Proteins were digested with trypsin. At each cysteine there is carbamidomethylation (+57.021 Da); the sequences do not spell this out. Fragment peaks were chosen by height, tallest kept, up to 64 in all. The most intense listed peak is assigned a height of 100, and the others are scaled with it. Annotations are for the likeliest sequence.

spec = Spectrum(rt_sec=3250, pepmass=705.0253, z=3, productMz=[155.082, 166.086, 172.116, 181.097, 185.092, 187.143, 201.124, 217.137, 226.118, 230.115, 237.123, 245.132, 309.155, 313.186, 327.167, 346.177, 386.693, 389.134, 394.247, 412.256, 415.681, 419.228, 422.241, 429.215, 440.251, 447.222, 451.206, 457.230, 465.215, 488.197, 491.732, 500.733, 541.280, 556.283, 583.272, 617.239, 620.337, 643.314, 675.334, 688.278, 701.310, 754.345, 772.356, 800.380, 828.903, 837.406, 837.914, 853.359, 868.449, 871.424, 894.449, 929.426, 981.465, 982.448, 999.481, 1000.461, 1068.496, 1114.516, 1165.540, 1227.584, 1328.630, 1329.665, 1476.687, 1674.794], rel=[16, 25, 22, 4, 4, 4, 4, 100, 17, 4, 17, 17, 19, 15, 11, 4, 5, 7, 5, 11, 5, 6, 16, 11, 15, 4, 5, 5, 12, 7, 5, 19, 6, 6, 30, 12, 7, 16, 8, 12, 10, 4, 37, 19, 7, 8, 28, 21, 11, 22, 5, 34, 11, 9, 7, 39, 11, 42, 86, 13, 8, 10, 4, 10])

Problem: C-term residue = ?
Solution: K (lysine).

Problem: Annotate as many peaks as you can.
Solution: y4 at 419.23; y5 +H at 556.28; y6 +S at 643.31; y7 +E at 772.36; y8 +V at 871.42; y9 +Q at 999.48; y10 +D at 1114.52; y11 +I at 1227.58; y12 +T at 1328.63; y15^2 +PTF at 837.41; b2 +PG at 155.08; b3 +A at 226.12; b4 +T at 327.17; b5 +L at 440.25; y2-NH3 at 201.12; y7-H2O at 754.35; y9-H2O at 981.47; y9-NH3 at 982.45; y9-NH3^2 at 491.73; y15-NH3^2 at 828.90; b4-H2O at 309.16; b5-H2O at 422.24; b7-H2O at 620.34; b9-H2O at 868.45; a5 at 412.26; internal GAT at 230.12; internal PTF at 346.18; internal PTFT at 447.22; internal PTFTID at 675.33

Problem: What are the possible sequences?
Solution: PGATLPTFTIDQVESHNSAK 99%

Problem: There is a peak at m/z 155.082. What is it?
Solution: The peak at m/z 155.082 comes from b2, that is, the first 2 residues (PG), charge 1+.

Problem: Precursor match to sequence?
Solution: m/z calculated: 705.0235. Resulting error: +2.5 ppm.